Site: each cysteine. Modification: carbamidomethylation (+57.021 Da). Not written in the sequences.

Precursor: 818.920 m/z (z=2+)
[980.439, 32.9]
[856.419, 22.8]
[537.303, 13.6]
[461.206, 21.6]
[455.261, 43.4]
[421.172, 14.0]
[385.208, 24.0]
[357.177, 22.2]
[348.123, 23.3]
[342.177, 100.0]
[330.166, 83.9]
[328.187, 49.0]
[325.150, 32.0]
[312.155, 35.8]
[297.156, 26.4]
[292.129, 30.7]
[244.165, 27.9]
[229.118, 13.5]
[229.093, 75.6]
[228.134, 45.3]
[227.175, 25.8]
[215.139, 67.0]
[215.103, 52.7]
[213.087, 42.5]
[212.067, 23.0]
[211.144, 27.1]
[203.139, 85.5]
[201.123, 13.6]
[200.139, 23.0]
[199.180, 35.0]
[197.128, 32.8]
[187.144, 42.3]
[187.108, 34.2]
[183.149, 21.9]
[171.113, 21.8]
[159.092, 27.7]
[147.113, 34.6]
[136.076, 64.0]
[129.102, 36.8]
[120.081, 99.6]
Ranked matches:
  LTDMYQEVLNNLLA, 0.90
Elemental formula: C72H117N17O24S; Calculated monoisotopic mass: 1635.8178 Da; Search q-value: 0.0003; Observed mass: 1635.825 Da
Assigned peaks: 136.076 immonium Y | 187.144 a2 | 197.128 b2-H2O | 203.139 y2 | 215.139 b2 | 312.155 b3-H2O | 330.166 b3 | 342.177 internal LNN | 348.123 internal TDM | 357.177 internal QEV | 421.172 internal YQE | 455.261 internal LNNL | 461.206 b4 | 980.439 b8

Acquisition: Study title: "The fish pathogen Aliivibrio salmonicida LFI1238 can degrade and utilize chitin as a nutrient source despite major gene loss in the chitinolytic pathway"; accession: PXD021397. The sample is from Aliivibrio salmonicida LFI1238. Experimental condition: strain: LFI1238; medium: minimal medium with 1% beta-chitin as sole carbon source; time: mid-exponential phase. The peptides result from digestion with trypsin. The peptide ions were fragmented by HCD; the mass spectrometer was Q Exactive.